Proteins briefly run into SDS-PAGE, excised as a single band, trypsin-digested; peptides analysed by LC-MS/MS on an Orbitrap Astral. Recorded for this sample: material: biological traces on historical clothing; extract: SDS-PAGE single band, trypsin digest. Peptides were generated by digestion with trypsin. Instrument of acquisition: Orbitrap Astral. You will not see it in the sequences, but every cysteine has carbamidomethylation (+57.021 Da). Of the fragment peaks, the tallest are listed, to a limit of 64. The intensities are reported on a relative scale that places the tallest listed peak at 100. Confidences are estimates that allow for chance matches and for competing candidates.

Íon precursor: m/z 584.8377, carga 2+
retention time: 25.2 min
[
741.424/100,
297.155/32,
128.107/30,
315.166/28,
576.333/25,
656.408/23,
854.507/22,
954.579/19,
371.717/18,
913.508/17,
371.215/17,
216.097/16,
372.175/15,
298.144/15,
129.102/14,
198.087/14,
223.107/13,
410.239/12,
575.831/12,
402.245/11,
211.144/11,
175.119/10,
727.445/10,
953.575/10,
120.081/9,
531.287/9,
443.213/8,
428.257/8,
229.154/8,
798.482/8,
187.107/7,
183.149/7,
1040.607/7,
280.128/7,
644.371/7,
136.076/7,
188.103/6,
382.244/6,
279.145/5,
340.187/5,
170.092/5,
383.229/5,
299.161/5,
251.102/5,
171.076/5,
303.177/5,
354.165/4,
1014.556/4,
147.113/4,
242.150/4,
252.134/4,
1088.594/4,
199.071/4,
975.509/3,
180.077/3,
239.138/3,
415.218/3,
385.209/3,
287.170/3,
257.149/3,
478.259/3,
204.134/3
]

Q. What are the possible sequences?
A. QSVLPLEVGAR, near certain

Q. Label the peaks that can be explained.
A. 175.12 (y1); 303.18 (y3); 402.25 (y4); 531.29 (y5); 644.37 (y6); 741.42 (y7); 371.22 (y7(2+)); 854.51 (y8); 953.58 (y9); 1040.61 (y10); 216.10 (b2); 315.17 (b3); 198.09 (b2-H2O); 199.07 (b2-NH3); 297.16 (b3-H2O); 410.24 (b4-H2O); 188.10 (a2); 287.17 (a3); 575.83 (precursor-H2O(2+)); 183.15 (int LP-CO); 187.11 (int SV); 211.14 (int LP); 340.19 (int PLE)

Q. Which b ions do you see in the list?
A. b2 and b3.

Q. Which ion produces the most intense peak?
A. What appears at m/z 741.424 is y7, namely the last 7 residues (PLEVGAR), charge 1+.

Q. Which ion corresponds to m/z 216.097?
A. The peak at m/z 216.097 is assigned to b2, which represents the first 2 residues (QS), charge 1+.